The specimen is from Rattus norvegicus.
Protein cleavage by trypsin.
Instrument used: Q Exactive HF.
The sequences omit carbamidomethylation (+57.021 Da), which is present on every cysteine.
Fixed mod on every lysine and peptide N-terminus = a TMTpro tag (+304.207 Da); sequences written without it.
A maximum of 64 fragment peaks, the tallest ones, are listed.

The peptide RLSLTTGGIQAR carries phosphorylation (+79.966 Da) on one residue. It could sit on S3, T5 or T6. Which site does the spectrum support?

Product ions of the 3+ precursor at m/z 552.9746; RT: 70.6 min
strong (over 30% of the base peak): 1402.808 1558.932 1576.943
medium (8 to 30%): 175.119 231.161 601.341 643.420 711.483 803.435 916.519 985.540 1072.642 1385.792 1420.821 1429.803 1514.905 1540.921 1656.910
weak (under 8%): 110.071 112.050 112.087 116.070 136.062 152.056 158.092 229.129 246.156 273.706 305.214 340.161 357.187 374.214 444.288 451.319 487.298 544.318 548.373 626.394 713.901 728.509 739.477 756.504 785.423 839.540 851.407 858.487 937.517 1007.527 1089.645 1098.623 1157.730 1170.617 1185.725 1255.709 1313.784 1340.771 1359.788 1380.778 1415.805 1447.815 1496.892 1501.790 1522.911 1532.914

The modification is placed on S3, which gives RLS(ph)LTTGGIQAR. The ion evidence from y8 at 803.435 and y9 at 916.519 matches a modified S3 and not a modification on T5. A fit to y8 at 803.435 and y9 at 916.519 is obtained with S3 and not with T6.

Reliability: 0.99
Fragment assignments:
mz,ion
112.087,immonium R-NH3
158.092,y1-NH3
175.119,y1
229.129,y2-NH3
231.161,b1++
246.156,y2
305.214,cleaved tag
357.187,y3-NH3
374.214,y3
487.298,y4
544.318,y5
601.341,y6
643.420,b3-H3PO4
756.504,b4-H3PO4
785.423,y8-H2O
803.435,y8
916.519,y9
937.517,b5-H2O
985.540,y10-H3PO4
1072.642,b8-H3PO4
1098.623,y11-H3PO4
1170.617,b8
1185.725,b9-H3PO4
1313.784,b10-H3PO4
1656.910,p